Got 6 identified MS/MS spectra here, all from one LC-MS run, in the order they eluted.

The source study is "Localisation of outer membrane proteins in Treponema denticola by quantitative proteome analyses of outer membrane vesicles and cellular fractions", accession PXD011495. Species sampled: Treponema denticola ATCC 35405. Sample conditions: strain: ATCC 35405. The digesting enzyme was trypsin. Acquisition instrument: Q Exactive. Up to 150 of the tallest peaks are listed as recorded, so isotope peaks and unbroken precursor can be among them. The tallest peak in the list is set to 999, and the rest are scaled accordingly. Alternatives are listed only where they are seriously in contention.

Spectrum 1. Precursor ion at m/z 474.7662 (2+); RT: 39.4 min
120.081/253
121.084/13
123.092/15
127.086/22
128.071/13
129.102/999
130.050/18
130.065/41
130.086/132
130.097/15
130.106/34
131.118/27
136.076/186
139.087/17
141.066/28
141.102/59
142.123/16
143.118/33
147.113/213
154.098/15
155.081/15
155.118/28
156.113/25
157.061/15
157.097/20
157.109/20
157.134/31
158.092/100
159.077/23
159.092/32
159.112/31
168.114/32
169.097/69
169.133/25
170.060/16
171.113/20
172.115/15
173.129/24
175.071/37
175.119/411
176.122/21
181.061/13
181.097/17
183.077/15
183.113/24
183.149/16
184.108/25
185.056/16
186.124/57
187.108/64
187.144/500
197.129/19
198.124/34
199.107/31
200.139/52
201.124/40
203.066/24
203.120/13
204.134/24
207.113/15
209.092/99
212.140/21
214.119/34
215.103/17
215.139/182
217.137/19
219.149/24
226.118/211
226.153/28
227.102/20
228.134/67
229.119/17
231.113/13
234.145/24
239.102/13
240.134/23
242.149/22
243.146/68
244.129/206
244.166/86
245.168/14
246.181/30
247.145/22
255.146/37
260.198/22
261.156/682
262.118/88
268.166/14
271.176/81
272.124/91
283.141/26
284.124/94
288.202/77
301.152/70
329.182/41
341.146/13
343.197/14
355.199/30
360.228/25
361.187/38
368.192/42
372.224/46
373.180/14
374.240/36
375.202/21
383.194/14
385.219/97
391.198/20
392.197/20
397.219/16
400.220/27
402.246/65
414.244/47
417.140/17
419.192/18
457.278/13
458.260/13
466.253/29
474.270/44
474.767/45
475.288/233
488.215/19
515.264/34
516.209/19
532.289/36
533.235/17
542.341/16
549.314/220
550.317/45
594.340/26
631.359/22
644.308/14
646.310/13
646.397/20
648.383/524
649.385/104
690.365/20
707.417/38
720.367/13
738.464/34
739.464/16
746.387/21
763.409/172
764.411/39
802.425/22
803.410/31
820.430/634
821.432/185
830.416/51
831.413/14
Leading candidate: KGDVFNLR
Certainty: 99%
Modified residues: none
Protein match: Outer membrane protein assembly factor BamA (TDE_2601, Q73JH4)
Taxon: Treponema denticola
Neutral mass: 947.518 Da
Ions assigned:
m/z 820.43: y7
m/z 648.38: y5
m/z 175.12: y1
m/z 120.08: imm F
m/z 549.31: y4
m/z 821.43: y7 isotope
m/z 763.41: y6
m/z 649.39: y5 isotope
m/z 158.09: y1-17
m/z 385.22: y3-17
m/z 284.12: b3-17
m/z 272.12: int GDV
m/z 271.18: y2-17
m/z 288.20: y2
m/z 301.15: b3
m/z 169.10: b2-17
m/z 402.25: y3
m/z 186.12: b2
m/z 372.22: a4
m/z 474.77: p^2+
m/z 550.32: y4 isotope
m/z 474.27: int VFNL
m/z 764.41: y6 isotope
m/z 361.19: int VFN
m/z 532.29: y4-17
m/z 168.11: b2-18
m/z 803.41: y7-17
m/z 466.25: p-17^2+
m/z 400.22: b4
m/z 283.14: b3-18
m/z 631.36: y5-17
m/z 802.43: y7-18
m/z 746.39: y6-17
m/z 176.12: y1 isotope
m/z 375.20: int FNL
m/z 157.11: y1-18
m/z 419.19: int GDVF
m/z 383.19: b4-17
m/z 644.31: b6-17
m/z 121.08: imm F isotope

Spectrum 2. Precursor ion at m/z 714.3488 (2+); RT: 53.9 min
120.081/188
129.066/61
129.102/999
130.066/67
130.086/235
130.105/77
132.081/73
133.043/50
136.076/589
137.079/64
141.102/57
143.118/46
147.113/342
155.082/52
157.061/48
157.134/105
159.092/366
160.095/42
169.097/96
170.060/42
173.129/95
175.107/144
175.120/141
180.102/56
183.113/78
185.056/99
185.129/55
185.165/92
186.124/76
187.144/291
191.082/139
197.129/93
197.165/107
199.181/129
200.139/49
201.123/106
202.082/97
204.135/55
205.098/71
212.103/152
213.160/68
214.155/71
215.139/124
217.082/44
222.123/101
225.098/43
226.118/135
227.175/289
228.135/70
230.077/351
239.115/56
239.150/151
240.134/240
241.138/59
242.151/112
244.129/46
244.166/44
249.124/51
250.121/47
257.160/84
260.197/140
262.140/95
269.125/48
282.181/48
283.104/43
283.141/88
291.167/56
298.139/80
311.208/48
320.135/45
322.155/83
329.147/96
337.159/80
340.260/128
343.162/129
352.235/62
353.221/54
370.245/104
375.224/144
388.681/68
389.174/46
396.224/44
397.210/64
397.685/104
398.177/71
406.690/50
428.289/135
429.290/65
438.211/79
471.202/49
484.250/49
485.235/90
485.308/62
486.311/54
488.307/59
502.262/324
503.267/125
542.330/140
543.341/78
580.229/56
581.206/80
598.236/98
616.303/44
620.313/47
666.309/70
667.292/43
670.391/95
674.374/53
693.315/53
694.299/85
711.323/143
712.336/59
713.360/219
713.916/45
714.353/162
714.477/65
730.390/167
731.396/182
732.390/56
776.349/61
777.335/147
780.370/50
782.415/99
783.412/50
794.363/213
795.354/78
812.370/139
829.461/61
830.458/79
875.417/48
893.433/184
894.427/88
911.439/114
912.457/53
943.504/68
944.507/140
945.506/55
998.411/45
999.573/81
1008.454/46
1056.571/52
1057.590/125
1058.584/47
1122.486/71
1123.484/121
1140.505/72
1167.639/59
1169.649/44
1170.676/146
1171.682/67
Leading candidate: QAHTC(+57.02)ITVDNIVG
Certainty: 99%
Modified residues: carbamidomethylation on C5
Protein match: Large ribosomal subunit protein bL21 (rplU, Q73LW1)
Taxon: Treponema denticola
Neutral mass: 1426.683 Da
Ions assigned:
m/z 794.36: b7-18
m/z 893.43: b8-18
m/z 714.35: p^2+
m/z 175.11: y2
m/z 711.32: b6
m/z 812.37: b7
m/z 1123.48: b10-17
m/z 911.44: b8
m/z 397.69: b7-18^2+
m/z 598.24: b5
m/z 694.30: b6-17
m/z 337.16: b3
m/z 581.21: b5-17
m/z 830.46: y8
m/z 438.21: b4
m/z 1140.51: b10
m/z 1122.49: b10-18
m/z 398.18: b7-17^2+
m/z 580.23: b5-18
m/z 693.32: b6-18
m/z 406.69: b7^2+
m/z 133.04: imm C(cam)
m/z 1008.45: b9-18
m/z 320.14: b3-17
Probably mixed in: KQLINVGMGGPAIK (2+, m/z 713.42): y1 147.11, b2 257.16, y2 260.20, b3 370.25, y4 428.29, y5 485.31, y6 542.33, y8 730.39, y9 829.46, y10 943.50

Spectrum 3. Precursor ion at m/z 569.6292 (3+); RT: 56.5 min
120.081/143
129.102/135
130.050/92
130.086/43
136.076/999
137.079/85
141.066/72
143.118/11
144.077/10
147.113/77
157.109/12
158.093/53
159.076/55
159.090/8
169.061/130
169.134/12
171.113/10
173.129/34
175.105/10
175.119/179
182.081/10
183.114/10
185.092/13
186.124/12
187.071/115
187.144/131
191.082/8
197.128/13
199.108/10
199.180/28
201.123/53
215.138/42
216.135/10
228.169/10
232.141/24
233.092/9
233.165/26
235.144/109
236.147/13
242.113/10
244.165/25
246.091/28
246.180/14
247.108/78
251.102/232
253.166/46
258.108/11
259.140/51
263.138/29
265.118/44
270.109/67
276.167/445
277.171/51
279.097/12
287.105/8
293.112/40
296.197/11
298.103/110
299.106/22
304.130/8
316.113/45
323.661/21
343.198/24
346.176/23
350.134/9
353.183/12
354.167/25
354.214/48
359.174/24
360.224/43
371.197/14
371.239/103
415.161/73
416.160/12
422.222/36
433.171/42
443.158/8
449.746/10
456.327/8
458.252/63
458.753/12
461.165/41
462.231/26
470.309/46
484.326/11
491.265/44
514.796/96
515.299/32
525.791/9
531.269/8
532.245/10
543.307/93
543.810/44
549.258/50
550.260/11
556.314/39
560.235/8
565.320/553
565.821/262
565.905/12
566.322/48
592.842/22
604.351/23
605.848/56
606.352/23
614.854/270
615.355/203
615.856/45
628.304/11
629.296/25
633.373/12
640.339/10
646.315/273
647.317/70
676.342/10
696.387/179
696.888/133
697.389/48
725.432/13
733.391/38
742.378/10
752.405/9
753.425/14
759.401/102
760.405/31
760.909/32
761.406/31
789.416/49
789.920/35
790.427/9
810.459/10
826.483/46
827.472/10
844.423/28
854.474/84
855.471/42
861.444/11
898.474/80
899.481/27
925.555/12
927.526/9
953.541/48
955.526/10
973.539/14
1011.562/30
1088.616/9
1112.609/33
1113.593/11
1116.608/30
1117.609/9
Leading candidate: EGEYVTIRLPSGETR
Certainty: 99%
Modified residues: none
Protein match: Large ribosomal subunit protein uL2 (rplB, Q73PM9)
Taxon: Treponema denticola
Neutral mass: 1705.866 Da
Ions assigned:
m/z 136.08: imm Y
m/z 565.32: y10^2+
m/z 276.17: y2
m/z 646.32: y6
m/z 614.85: y11^2+
m/z 565.82: y10^2+ isotope
m/z 615.36: y11^2+ isotope
m/z 696.39: y12^2+
m/z 175.12: y1
m/z 696.89: y12^2+ isotope
m/z 187.14: int TI-28
m/z 169.06: b2-18
m/z 187.07: b2
m/z 298.10: b3-18
m/z 235.14: int YV-28
m/z 371.24: int TIR
m/z 759.40: y7
m/z 514.80: y9^2+
m/z 137.08: imm Y isotope
m/z 898.47: y8-17
m/z 647.32: y6 isotope
m/z 458.25: y8^2+
m/z 605.85: y11-18^2+
m/z 159.08: a2
m/z 201.12: int VT
m/z 158.09: y1-17
m/z 259.14: y2-17
m/z 277.17: y2 isotope
m/z 549.26: y5
m/z 789.42: y14^2+
m/z 697.39: y12^2+ 2nd isotope
m/z 566.32: y10^2+ 2nd isotope
m/z 470.31: int VTIR
m/z 316.11: b3
m/z 615.86: y11^2+ 2nd isotope
m/z 265.12: int EY-28
m/z 215.14: int TI
m/z 461.17: b4-18
m/z 293.11: int EY
m/z 556.31: y10-18^2+
m/z 789.92: y14^2+ isotope
m/z 173.13: int VT-28
m/z 1112.61: y10-17
m/z 515.30: y9^2+ isotope
m/z 760.91: y13^2+
m/z 760.41: y7 isotope
m/z 761.41: y13^2+ isotope
m/z 1011.56: y9-17
m/z 263.14: int YV
m/z 899.48: y8-17 isotope
m/z 462.23: y4
m/z 606.35: y11-18^2+ isotope
m/z 299.11: b3-18 isotope
m/z 323.66: y6^2+
m/z 371.20: y7-18^2+
m/z 185.09: int PS
m/z 197.13: int TI-18
m/z 236.15: int YV-28 isotope
m/z 458.75: y8^2+ isotope
m/z 157.11: y1-18
m/z 550.26: y5 isotope
m/z 484.33: int TIRL
m/z 628.30: y6-18
m/z 183.11: int VT-18
m/z 742.38: y7-17
m/z 242.11: int PSG
m/z 350.13: int GEY
m/z 790.43: y14^2+ 2nd isotope
m/z 560.24: b5-18

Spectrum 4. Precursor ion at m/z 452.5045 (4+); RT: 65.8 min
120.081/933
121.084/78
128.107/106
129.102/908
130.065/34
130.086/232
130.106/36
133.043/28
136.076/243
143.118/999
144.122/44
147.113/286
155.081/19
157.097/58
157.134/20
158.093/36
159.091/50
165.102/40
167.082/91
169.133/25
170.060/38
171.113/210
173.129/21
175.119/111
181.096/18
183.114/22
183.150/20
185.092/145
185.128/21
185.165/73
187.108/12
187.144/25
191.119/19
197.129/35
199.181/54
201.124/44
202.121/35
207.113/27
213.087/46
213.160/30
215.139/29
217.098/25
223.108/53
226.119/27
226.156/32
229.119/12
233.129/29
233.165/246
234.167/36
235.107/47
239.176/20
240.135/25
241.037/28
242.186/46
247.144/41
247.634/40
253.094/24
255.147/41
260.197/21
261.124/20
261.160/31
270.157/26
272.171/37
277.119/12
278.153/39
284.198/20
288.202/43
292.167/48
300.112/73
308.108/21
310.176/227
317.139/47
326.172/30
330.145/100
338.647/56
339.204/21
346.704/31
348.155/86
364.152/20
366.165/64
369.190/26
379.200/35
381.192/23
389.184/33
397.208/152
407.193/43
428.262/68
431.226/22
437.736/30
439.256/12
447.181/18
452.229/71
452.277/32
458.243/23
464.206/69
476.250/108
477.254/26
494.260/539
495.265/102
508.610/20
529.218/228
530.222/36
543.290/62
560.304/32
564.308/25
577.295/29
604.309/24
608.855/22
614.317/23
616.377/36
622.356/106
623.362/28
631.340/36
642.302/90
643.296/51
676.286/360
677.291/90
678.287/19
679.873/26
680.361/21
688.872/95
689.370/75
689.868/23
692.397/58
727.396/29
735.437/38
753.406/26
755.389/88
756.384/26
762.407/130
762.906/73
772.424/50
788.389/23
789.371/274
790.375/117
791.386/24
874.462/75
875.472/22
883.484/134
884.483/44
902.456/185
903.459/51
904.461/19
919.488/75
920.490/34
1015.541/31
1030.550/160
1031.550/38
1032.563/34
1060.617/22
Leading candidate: GLLFC(+57.02)RPDILKPSYK
Certainty: 99%
Modified residues: carbamidomethylation on C5
Protein match: Glycerophosphoryl diester phosphodiesterase, putative (TDE_0799, Q73PK0)
Taxon: Treponema denticola
Neutral mass: 1805.989 Da
Ions assigned:
m/z 143.12: a2
m/z 120.08: imm F
m/z 129.10: y1-18
m/z 494.26: y4
m/z 147.11: y1
m/z 233.17: int LF-28
m/z 136.08: imm Y
m/z 130.09: y1-17
m/z 529.22: int C(+57.02)RPD
m/z 310.18: y2
m/z 171.11: b2
m/z 397.21: y3
m/z 185.09: int PS
m/z 762.41: y12^2+
m/z 476.25: y4-18
m/z 622.36: y5
m/z 495.27: y4 isotope
m/z 330.15: int PSY-18
m/z 688.87: y11^2+
m/z 167.08: int PS-18
m/z 348.16: int PSY
m/z 121.08: imm F isotope
m/z 689.37: y11^2+ isotope
m/z 762.91: y12^2+ isotope
m/z 464.21: int FC(+57.02)R
m/z 157.10: int PS-28
m/z 292.17: y2-18
m/z 317.14: int C(+57.02)R
m/z 213.09: int PD
m/z 242.19: int LK
m/z 201.12: int DI-28
m/z 144.12: a2 isotope
m/z 247.63: y4^2+
m/z 735.44: y6
m/z 130.11: y1-18 isotope
m/z 234.17: int LF-28 isotope
m/z 530.22: int C(+57.02)RPD isotope
m/z 379.20: y3-18
m/z 226.16: int KP
m/z 261.16: int LF
m/z 326.17: int PDI
m/z 577.30: int LFC(+57.02)R
m/z 133.04: imm C(cam)
m/z 623.36: y5 isotope
m/z 753.41: y12-18^2+
m/z 369.19: int RPD
m/z 679.87: y11-18^2+
m/z 477.25: y4-18 isotope
m/z 689.87: y11^2+ 2nd isotope
m/z 608.86: y10^2+
m/z 308.11: int FC(+57.02)
m/z 680.36: y11-17^2+
m/z 508.61: y12^3+
m/z 284.20: b3
m/z 439.26: int PDIL
m/z 229.12: int DI

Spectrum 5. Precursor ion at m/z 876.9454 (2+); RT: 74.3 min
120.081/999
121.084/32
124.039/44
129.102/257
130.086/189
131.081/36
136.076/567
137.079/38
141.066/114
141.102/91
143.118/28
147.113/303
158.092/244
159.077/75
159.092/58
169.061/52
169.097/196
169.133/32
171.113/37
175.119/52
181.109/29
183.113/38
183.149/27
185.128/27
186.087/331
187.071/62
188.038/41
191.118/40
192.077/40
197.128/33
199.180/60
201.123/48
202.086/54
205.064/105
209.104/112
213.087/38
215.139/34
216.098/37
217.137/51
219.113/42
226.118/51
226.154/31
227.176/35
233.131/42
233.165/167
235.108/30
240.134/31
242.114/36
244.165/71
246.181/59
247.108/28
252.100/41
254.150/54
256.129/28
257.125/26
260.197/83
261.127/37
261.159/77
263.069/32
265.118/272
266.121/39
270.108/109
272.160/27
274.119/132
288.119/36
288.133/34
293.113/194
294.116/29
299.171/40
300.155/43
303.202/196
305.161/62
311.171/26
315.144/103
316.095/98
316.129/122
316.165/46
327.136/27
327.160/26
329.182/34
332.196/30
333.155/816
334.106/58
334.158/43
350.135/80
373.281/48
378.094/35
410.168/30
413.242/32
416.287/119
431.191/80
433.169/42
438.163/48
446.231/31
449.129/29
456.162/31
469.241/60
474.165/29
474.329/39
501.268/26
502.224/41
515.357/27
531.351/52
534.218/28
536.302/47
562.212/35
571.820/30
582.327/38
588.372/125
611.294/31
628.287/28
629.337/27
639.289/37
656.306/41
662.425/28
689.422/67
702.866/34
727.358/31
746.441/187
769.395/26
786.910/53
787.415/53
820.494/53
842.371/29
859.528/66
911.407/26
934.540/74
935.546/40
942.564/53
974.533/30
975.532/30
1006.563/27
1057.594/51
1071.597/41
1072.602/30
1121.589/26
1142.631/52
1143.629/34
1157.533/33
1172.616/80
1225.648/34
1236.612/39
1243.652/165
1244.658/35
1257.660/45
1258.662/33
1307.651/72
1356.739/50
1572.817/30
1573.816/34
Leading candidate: NAFIADDM(+15.99)LGTGGTLLK
Certainty: 99%
Modified residues: oxidation on M8
Protein match: ribose-phosphate diphosphokinase (prs, Q73J53)
Taxon: Treponema denticola
Neutral mass: 1751.876 Da
Ions assigned:
m/z 120.08: imm F
m/z 333.16: b3
m/z 186.09: b2
m/z 147.11: y1
m/z 129.10: y1-18
m/z 158.09: a2
m/z 130.09: y1-17
m/z 746.44: y8
m/z 233.17: int FI-28
m/z 1243.65: y13-64
m/z 588.37: y6
m/z 316.13: b3-17
m/z 141.07: int GT-18
m/z 315.14: b3-18
m/z 260.20: y2
m/z 1172.62: y12-64
m/z 261.16: int FI
m/z 159.08: int GT
m/z 1307.65: y13
m/z 689.42: y7
m/z 859.53: y9
m/z 305.16: a3
m/z 187.07: int AD
m/z 199.18: int LL-28
m/z 254.15: int LGT-18
m/z 942.56: y10-64
m/z 531.35: y5
m/z 169.06: b2-17
m/z 1057.59: y11-64
m/z 1356.74: y14-64
m/z 373.28: y3
m/z 334.16: b3 isotope
m/z 300.16: int IAD
m/z 219.11: int AF
m/z 233.13: int M(+15.99)L-28
m/z 191.12: int AF-28
m/z 1236.61: y12
m/z 474.33: y4
m/z 171.11: int LG
m/z 216.10: int GTG
m/z 261.13: int M(+15.99)L
m/z 131.08: int GT-28
m/z 1244.66: y13-64 isotope
m/z 227.18: int LL
m/z 378.09: int DDM(+15.99)
m/z 215.14: int TL
m/z 329.18: int LGTG
m/z 197.13: int TL-18
m/z 121.08: imm F isotope
m/z 263.07: int DM(+15.99)
m/z 332.20: int AFI
m/z 143.12: int LG-28
m/z 1006.56: y10
m/z 185.13: int IA
m/z 272.16: int LGT
m/z 1121.59: y11

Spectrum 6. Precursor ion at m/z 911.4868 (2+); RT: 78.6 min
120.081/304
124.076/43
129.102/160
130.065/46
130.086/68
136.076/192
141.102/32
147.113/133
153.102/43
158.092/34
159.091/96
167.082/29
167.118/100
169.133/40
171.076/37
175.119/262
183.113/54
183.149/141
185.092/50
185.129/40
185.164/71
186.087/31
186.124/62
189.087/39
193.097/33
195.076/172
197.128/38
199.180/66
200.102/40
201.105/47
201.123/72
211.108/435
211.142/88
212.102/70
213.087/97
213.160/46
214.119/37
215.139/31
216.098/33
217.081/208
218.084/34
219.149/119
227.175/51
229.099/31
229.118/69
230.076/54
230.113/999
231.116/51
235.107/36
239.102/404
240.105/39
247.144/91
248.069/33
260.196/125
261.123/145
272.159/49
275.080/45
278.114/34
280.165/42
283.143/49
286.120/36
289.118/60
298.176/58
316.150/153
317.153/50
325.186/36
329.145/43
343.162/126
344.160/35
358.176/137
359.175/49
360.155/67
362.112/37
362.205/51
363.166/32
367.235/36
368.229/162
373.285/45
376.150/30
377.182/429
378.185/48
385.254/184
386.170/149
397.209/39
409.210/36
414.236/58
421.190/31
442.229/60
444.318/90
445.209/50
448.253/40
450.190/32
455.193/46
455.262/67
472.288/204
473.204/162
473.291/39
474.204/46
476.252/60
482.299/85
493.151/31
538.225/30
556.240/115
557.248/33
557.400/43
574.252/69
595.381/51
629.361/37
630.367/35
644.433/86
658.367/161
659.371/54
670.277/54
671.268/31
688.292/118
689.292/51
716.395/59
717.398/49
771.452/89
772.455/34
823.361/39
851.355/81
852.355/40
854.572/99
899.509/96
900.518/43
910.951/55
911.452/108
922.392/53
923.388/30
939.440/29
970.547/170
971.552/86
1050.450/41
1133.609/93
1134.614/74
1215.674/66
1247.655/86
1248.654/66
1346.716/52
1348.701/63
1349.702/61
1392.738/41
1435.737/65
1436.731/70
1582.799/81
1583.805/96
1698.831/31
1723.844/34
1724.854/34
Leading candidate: TQFVMSC(+57.02)NPISLAILK
Certainty: 99%
Modified residues: carbamidomethylation on C7
Protein match: Glycine cleavage system P protein, subunit 1 (gcvP1, Q73M84)
Taxon: Treponema denticola
Neutral mass: 1820.959 Da
Ions assigned:
m/z 230.11: b2
m/z 377.18: b3
m/z 120.08: imm F
m/z 129.10: y1-18
m/z 147.11: y1
m/z 260.20: y2
m/z 854.57: y8
m/z 213.09: b2-17
m/z 444.32: y4
m/z 644.43: y6
m/z 482.30: int PISLA
m/z 212.10: b2-18
m/z 130.09: y1-17
m/z 360.16: b3-17
m/z 1215.67: y11
m/z 476.25: b4
m/z 298.18: int PIS
m/z 1346.72: y12
m/z 231.12: b2 isotope
m/z 595.38: int PISLAI
m/z 359.18: b3-18
m/z 272.16: int SLA
m/z 378.19: int FVM
m/z 373.29: y3
m/z 557.40: y5
m/z 280.17: int PIS-18
m/z 448.25: a4
m/z 362.11: int SC(+57.02)N
m/z 325.19: int NPI
m/z 493.15: int MSC(+57.02)N